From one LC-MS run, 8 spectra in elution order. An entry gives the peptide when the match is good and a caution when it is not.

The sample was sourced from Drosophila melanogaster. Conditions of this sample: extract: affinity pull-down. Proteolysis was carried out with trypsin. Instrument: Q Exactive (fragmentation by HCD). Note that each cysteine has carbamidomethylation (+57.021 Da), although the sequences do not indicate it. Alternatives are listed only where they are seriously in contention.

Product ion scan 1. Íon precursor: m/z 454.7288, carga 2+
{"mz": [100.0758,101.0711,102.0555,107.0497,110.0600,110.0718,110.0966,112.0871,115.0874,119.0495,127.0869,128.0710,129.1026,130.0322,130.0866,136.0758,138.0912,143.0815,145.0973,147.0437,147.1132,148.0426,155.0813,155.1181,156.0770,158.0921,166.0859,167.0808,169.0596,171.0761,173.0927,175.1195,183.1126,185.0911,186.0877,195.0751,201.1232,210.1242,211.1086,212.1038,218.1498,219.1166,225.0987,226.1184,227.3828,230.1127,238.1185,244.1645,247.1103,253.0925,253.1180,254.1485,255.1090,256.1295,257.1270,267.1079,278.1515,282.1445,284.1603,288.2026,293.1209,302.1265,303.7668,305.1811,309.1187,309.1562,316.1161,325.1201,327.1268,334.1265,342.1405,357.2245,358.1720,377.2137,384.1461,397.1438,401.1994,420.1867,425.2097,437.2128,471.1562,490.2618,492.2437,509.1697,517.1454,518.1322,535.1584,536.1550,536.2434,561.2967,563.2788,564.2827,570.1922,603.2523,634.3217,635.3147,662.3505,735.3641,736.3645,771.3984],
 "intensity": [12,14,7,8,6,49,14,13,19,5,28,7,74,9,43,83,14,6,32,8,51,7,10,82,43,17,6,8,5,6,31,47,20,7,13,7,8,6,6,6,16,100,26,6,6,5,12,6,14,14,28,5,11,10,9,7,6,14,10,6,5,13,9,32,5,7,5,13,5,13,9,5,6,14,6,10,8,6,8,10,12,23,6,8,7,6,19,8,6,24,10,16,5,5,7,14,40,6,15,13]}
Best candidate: ATTAADTTR isolated at M+1 (very likely)
Modified residues: none
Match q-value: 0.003
Residues the ladder does not order: A1-T2
Peak identities: 112.0871 = imm. R-NH3 | 145.0973 = a2 | 155.0813 = b2-H2O | 158.0921 = y1-NH3 | 173.0927 = b2 | 175.1195 = y1 | 256.1295 = b3-H2O | 282.1445 = y5 2+ | 377.2137 = y3 | 492.2437 = y4 | 563.2788 = y5 | 564.2827 = y5 iso1 | 634.3217 = y6 | 735.3641 = y7 | 736.3645 = y7 iso1

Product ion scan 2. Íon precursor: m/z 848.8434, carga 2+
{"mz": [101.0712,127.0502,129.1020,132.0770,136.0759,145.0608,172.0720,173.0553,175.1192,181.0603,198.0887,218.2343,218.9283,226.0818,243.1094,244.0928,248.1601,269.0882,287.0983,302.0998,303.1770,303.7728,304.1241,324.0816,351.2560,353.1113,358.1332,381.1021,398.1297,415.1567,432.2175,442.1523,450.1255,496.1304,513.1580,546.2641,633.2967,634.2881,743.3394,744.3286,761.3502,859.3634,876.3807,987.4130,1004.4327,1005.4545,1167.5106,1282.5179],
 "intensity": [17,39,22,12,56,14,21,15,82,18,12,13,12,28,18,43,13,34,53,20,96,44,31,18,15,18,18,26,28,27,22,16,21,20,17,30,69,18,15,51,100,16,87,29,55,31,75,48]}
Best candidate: N[Deamidated]GNQDYQDQSNEQR (likely) or NGN[Deamidated]QDYQDQSNEQR (long shot)
Peak identities (first sequence): 101.0712 = imm. Q | 136.0759 = imm. Y | 145.0608 = a2 | 172.0720 = GN internal | 173.0553 = b2 | 175.1192 = y1 | 243.1094 = NQ internal | 244.0928 = QD internal | 269.0882 = b3-H2O | 287.0983 = b3 | 303.1770 = y2 | 358.1332 = NQD internal | 398.1297 = b4-NH3 | 415.1567 = b4 | 432.2175 = y3 | 513.1580 = b5-NH3 | 546.2641 = y4 | 633.2967 = y5 | 743.3394 = y6-H2O | 744.3286 = y6-NH3 | 761.3502 = y6 | 859.3634 = y7-NH3 | 876.3807 = y7 | 987.4130 = y8-NH3 | 1004.4327 = y8 | 1167.5106 = y9 | 1282.5179 = y10

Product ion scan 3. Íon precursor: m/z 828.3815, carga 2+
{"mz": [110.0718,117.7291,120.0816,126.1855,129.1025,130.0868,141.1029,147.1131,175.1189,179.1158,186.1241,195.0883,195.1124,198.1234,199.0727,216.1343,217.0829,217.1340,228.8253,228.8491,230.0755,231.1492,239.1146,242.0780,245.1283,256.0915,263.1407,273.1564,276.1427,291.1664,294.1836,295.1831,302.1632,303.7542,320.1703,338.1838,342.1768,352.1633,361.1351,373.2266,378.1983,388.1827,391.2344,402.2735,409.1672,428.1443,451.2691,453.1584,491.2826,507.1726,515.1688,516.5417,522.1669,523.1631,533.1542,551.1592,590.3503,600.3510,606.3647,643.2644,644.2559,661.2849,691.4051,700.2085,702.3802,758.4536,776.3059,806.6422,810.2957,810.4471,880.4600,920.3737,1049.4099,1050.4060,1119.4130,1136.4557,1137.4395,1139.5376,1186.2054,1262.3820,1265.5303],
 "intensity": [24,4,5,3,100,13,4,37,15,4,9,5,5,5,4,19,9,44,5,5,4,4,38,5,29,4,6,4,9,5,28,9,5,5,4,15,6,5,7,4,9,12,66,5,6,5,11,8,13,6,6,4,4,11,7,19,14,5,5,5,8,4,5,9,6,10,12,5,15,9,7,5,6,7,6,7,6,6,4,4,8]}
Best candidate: KGSDESGDGSESKPFK isolated at M+1 (near certain)
Modified residues: none
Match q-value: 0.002
Residues the ladder does not order: K1-G2, E5-G7, G9-S10
Peak identities: 120.0816 = imm. F | 129.1025 = y1-H2O | 130.0868 = y1-NH3 | 147.1131 = y1 | 186.1241 = b2 | 273.1564 = b3 | 294.1836 = y2 | 361.1351 = GSES internal | 373.2266 = y3-H2O | 388.1827 = b4 | 391.2344 = y3 | 606.3647 = y5 | 643.2644 = b7-H2O | 644.2559 = b7-NH3 | 661.2849 = b7 | 776.3059 = b8 | 920.3737 = b10 | 1049.4099 = b11 | 1050.4060 = b11 iso1 | 1119.4130 = b12-NH3 | 1136.4557 = b12

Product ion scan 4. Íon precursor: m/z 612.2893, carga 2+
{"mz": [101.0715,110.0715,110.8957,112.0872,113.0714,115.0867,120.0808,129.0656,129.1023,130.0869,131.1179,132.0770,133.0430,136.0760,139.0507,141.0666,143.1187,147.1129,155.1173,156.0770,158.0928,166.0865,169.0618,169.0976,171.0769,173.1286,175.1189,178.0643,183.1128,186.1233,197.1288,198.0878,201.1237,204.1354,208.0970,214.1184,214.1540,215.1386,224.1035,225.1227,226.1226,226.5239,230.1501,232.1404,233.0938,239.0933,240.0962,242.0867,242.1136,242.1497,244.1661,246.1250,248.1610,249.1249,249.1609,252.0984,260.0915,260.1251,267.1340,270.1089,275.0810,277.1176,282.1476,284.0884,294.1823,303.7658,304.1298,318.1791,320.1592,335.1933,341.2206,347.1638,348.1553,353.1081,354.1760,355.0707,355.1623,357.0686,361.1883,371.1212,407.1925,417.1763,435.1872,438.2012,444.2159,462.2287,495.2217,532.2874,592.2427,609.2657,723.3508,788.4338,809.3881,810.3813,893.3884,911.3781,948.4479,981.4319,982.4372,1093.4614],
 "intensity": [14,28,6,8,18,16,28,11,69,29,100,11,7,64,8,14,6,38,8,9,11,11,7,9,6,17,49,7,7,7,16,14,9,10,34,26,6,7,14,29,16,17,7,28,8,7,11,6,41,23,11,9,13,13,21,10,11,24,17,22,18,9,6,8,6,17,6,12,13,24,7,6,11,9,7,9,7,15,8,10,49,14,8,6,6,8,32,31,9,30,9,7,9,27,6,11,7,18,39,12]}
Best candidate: LQGDSLNCSTK isolated at M+1 (near certain)
Modified residues: only the fixed ones
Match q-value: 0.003
Residues the ladder does not order: L1-Q2, G3-D4, S5-L6
Peak identities: 101.0715 = imm. Q | 129.1023 = y1-H2O | 130.0869 = y1-NH3 | 133.0430 = imm. C(cam) | 147.1129 = y1 | 214.1540 = a2 | 225.1227 = b2-NH3 | 230.1501 = y2-H2O | 242.1497 = b2 | 248.1610 = y2 | 282.1476 = b3-NH3 | 335.1933 = y3 | 495.2217 = y4 | 592.2427 = y5-NH3 | 609.2657 = y5 | 809.3881 = y7 | 981.4319 = y9 | 982.4372 = y9 iso1

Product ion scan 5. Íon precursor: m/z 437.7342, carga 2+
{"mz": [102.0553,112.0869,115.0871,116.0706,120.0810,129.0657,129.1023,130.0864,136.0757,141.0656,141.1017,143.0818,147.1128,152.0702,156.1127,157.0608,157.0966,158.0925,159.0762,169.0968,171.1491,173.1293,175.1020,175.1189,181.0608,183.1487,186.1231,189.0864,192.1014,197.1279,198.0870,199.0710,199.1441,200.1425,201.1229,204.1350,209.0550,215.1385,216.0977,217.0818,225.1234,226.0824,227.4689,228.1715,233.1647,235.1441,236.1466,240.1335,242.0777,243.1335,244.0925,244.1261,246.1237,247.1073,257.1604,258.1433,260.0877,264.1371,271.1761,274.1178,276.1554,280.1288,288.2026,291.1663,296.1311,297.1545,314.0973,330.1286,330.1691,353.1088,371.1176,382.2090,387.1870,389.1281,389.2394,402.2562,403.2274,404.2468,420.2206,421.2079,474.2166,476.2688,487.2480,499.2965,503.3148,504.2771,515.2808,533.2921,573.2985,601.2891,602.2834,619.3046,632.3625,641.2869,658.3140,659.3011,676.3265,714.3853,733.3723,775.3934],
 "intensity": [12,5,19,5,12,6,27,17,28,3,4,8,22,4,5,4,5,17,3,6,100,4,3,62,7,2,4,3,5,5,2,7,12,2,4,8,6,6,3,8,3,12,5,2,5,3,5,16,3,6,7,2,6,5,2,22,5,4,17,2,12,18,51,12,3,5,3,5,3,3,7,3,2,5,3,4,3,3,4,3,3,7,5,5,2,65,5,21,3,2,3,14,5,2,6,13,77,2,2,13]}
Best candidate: VVGN[Deamidated]SELR (near certain)
Modified residues: deamidation on N4
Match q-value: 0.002
Residues the ladder does not order: S5-E6
Peak identities: 102.0553 = imm. E | 112.0869 = imm. R-NH3 | 129.1023 = VG-CO internal | 157.0966 = VG internal | 158.0925 = y1-NH3 | 171.1491 = a2 | 175.1189 = y1 | 189.0864 = SE-CO internal | 199.0710 = SE-H2O internal | 199.1441 = b2 | 215.1385 = EL-CO internal | 217.0818 = SE internal | 225.1234 = EL-H2O internal | 228.1715 = a3 | 242.0777 = GN[Deamidated]S-H2O internal | 243.1335 = EL internal | 244.1261 = y4-NH3 2+ | 260.0877 = GN[Deamidated]S internal | 271.1761 = y2-NH3 | 288.2026 = y2 | 389.1281 = GN[Deamidated]SE internal | 487.2480 = y4-NH3 | 504.2771 = y4 | 601.2891 = y5-H2O | 602.2834 = y5-NH3 | 619.3046 = y5 | 658.3140 = y6-H2O | 659.3011 = y6-NH3 | 676.3265 = y6 | 775.3934 = y7

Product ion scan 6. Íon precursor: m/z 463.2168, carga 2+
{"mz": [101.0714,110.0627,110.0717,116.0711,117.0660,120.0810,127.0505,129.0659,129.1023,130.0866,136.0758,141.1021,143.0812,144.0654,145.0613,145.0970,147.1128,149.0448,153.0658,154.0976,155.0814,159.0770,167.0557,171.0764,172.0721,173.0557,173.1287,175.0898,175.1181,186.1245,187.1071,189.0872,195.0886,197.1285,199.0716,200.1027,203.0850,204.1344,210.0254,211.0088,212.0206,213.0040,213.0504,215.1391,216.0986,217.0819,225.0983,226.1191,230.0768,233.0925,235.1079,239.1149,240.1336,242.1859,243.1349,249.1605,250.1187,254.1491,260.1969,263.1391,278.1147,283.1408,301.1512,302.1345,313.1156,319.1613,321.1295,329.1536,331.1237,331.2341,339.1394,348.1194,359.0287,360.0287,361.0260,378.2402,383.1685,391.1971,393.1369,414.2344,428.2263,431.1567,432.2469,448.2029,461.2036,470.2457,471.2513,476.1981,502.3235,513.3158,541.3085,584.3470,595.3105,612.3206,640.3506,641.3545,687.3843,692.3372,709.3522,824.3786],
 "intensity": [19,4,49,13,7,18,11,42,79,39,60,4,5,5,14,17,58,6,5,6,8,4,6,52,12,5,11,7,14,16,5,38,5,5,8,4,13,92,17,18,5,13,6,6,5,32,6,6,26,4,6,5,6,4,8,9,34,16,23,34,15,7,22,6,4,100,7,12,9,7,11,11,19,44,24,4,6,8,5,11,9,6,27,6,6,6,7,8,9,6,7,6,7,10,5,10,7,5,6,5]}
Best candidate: TDNYLN[Deamidated]GK (near certain)
Modified residues: deamidation on N6
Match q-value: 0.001
Residues the ladder does not order: none
Peak identities: 129.1023 = y1-H2O | 130.0866 = y1-NH3 | 136.0758 = imm. Y | 147.1128 = y1 | 186.1245 = y2-H2O | 187.1071 = y2-NH3 | 189.0872 = a2 | 199.0716 = b2-H2O | 204.1344 = y2 | 217.0819 = b2 | 301.1512 = y3-H2O | 302.1345 = y3-NH3 | 313.1156 = b3-H2O | 319.1613 = y3 | 331.1237 = b3 | 391.1971 = NYL internal | 414.2344 = y4-H2O | 432.2469 = y4 | 595.3105 = y5 | 709.3522 = y6 | 824.3786 = y7

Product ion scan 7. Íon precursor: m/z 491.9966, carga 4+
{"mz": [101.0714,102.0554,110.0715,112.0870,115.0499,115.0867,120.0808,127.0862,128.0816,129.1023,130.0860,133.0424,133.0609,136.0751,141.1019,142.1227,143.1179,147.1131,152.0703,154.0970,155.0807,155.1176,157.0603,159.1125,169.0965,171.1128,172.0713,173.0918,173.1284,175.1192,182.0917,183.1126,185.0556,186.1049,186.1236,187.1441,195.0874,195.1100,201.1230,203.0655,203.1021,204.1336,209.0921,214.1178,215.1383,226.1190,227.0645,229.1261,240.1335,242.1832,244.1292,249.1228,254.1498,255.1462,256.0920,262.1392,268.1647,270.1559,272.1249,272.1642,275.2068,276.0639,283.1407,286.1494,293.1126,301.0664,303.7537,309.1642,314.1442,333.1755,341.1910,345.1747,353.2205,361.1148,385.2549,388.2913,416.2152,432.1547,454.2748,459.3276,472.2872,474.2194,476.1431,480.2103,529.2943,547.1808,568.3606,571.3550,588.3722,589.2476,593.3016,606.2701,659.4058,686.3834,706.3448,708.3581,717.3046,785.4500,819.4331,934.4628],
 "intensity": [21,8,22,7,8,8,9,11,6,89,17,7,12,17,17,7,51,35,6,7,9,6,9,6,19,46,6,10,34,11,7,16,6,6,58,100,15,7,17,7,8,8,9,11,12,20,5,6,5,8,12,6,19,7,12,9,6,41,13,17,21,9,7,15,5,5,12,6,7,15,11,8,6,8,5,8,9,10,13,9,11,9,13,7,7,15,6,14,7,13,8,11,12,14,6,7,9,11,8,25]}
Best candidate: DKTEDQVTIDCAEAIKK isolated at M+1 (near certain)
Modified residues: only the fixed ones
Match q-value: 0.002
Residues the ladder does not order: D1-K2, V7-I9
Peak identities: 101.0714 = imm. Q | 102.0554 = imm. E | 129.1023 = y1-H2O | 130.0860 = y1-NH3 | 133.0424 = imm. C(cam) | 147.1131 = y1 | 173.0918 = b3 2+ | 226.1190 = b2-H2O | 244.1292 = b2 | 275.2068 = y2 | 345.1747 = b3 | 388.2913 = y3 | 459.3276 = y4 | 474.2194 = b4 | 588.3722 = y5 | 589.2476 = b5 | 659.4058 = y6 | 717.3046 = b6 | 819.4331 = y7 | 934.4628 = y8

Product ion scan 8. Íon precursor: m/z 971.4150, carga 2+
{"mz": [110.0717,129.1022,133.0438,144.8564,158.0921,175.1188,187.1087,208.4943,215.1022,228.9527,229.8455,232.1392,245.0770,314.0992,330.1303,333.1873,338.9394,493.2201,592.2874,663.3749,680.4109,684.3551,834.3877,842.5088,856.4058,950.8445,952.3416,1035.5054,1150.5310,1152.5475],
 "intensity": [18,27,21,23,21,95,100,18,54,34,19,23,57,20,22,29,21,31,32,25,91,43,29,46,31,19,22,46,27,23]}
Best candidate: DVDECATDSINQVCTGR isolated at M+2 (very likely)
Modified residues: only the fixed ones
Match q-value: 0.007
Residues the ladder does not order: D1-V2, E4-I10, N11-Q12
Peak identities: 133.0438 = imm. C(cam) | 158.0921 = y1-NH3 | 175.1188 = y1 | 187.1087 = a2 | 215.1022 = b2 | 232.1392 = y2 | 245.0770 = DE internal | 330.1303 = b3 | 333.1873 = y3 | 493.2201 = y4 | 592.2874 = y5 | 834.3877 = y7